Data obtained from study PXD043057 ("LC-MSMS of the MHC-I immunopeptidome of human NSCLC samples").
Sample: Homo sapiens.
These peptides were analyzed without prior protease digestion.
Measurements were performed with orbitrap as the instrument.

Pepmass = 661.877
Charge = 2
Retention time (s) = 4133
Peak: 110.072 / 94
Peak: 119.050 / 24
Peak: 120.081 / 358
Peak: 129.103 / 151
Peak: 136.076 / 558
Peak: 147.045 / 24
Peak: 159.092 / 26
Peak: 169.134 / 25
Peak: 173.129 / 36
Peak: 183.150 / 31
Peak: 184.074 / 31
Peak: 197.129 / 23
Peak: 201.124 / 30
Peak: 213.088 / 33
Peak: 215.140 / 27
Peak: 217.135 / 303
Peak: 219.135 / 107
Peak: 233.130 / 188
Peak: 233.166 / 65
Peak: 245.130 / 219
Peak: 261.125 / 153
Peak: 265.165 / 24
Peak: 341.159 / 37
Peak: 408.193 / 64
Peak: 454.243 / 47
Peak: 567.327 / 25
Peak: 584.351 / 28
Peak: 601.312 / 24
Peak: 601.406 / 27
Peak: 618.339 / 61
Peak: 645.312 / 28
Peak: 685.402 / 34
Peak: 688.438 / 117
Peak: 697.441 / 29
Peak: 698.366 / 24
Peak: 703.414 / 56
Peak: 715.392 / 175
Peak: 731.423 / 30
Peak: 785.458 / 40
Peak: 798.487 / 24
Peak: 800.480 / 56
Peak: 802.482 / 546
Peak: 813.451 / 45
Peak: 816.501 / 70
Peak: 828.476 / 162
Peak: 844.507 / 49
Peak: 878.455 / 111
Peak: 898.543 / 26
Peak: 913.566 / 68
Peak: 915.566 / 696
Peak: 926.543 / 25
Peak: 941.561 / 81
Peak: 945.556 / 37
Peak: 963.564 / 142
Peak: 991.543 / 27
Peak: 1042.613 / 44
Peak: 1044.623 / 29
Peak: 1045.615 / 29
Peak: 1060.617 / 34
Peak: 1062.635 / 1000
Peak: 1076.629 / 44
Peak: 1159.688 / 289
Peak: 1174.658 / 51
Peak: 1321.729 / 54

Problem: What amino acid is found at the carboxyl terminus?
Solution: V (valine).

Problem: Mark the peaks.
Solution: 219.14 y2, 601.41 y5, 688.44 y6, 802.48 y7, 915.57 y8, 1062.64 y9, 1159.69 y10, 261.13 b2, 408.19 b3, 878.46 b7, 991.54 b8, 201.12 y2-H2O, 785.46 y7-NH3, 898.54 y8-NH3, 1044.62 y9-H2O, 1045.62 y9-NH3, 233.13 a2, 197.13 internal IT-H2O, 215.14 internal IT, 217.14 internal PF-CO, 245.13 internal PF, 715.39 internal PFINSR, 120.08 imm. F, 136.08 imm. Y

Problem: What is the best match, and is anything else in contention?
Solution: YPFINSRIITV, 99%

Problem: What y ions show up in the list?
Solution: y2, y5, y6, y7, y8, y9 and y10.

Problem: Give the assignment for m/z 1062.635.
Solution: You are looking at y9 at m/z 1062.635, which corresponds to the last 9 residues (FINSRIITV), charge 1+.

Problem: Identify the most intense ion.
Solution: What appears at m/z 1062.635 is y9, namely the last 9 residues (FINSRIITV), charge 1+.